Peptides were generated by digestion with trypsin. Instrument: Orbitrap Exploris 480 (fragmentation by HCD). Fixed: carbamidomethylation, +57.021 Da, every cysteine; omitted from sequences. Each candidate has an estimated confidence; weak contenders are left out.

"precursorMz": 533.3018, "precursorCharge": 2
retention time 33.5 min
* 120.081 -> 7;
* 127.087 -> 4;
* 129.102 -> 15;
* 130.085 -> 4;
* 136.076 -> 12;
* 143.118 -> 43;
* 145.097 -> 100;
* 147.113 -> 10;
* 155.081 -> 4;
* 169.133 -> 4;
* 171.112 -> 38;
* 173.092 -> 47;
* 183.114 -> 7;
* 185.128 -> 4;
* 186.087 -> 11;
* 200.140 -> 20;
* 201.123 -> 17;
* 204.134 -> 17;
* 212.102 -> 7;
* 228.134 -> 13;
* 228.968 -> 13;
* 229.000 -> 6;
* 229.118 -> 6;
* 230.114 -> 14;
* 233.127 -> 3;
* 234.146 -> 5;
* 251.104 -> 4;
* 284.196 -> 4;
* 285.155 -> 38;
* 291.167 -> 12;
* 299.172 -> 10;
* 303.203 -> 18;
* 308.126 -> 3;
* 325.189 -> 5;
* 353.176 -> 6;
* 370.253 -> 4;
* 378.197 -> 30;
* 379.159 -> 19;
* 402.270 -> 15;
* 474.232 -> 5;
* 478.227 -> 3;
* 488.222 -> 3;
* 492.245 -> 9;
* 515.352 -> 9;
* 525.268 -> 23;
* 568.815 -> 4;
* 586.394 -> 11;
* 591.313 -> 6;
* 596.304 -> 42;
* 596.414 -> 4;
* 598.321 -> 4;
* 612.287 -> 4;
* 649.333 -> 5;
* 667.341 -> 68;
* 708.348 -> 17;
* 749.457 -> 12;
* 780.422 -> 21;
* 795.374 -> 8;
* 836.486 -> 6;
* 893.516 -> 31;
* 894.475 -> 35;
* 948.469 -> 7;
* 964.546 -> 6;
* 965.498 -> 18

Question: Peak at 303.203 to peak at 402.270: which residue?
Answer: Peak-to-peak difference 99.067; matches valine (V), residue mass 99.068.

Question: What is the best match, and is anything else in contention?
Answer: TAGSYAIVVGK (confidence 99%)

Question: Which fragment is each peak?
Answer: 129.102 is y1-18, 130.085 is y1-17, 136.076 is immonium Y, 145.097 is a2, 147.113 is y1, 155.081 is b2-18, 173.092 is b2, 204.134 is y2, 212.102 is b3-18, 230.114 is b3, 284.196 is int. AIV, 303.203 is y3, 308.126 is int. GSY, 379.159 is int. AGSY, 402.270 is y4, 515.352 is y5, 586.394 is y6, 749.457 is y7, 836.486 is y8, 893.516 is y9, 964.546 is y10